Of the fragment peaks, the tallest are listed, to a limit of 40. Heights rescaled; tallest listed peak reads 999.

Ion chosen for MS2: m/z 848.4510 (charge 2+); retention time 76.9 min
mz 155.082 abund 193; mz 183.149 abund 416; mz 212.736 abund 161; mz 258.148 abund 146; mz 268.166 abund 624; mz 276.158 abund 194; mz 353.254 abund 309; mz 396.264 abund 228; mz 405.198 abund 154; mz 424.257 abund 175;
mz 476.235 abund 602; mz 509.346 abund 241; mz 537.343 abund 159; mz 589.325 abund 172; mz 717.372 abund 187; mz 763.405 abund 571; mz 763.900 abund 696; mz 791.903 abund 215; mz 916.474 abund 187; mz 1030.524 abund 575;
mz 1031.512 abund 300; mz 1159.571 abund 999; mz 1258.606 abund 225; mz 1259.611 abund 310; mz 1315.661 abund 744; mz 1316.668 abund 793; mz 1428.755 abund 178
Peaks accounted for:
y2: 276.158
y3: 405.198
y4: 476.235
y5: 589.325
y6: 717.372
y8: 916.474
y9: 1030.524
y10: 1159.571
y11: 1258.606
y12: 1315.661
y13: 1428.755
y14(2+): 763.405
y15(2+): 791.903
b3: 268.166
b6: 537.343
y2-H2O: 258.148
a6: 509.346
internal GP: 155.082
y14(2+) iso1: 763.900
y11 iso1: 1259.611
y12 iso1: 1316.668
Possible sequences:
  LGPLGVENAQQIAEEK 99%
Explained intensity: 84%
Bonds covered: 13 of 15
Observed mass: 1694.887 Da
Order not fixed by the main ion series: A9-Q10, E15-K16

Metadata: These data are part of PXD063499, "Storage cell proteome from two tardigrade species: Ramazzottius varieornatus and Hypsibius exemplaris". Species in the dataset: Ramazzottius varieornatus and Hypsibius exemplaris. The sample: material: storage cells; treatment: starved 48 h. Cleaved with trypsin. Fragmentation by HCD; spectra measured on Orbitrap Exploris 480.